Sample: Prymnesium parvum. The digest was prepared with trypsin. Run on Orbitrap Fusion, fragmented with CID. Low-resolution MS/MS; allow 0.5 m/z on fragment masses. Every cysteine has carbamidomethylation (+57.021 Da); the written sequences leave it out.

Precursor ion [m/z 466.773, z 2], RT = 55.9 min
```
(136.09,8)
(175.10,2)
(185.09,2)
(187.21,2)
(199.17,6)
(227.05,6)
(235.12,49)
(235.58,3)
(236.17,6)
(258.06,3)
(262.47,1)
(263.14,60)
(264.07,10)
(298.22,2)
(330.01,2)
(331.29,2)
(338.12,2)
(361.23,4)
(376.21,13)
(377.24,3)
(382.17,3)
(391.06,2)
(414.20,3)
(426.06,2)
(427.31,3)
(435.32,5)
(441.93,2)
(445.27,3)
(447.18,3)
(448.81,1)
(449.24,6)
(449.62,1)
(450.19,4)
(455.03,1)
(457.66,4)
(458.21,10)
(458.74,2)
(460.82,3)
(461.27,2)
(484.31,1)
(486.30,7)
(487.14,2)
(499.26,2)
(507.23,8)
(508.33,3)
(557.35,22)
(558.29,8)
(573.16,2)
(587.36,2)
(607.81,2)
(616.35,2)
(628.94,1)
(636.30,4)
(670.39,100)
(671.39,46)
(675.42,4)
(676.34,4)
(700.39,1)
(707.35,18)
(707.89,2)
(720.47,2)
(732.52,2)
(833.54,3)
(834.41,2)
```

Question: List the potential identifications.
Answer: {"VYLAPIEK": "probable, 95%"}

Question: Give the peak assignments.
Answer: 486.30 y4, 557.35 y5, 670.39 y6, 833.54 y7, 263.14 b2, 376.21 b3, 447.18 b4, 258.06 y2-H2O, 235.12 a2, 136.09 immonium Y, 377.24 b3 M+1, 487.14 y4 M+1, 558.29 y5 M+1, 671.39 y6 M+1, 834.41 y7 M+1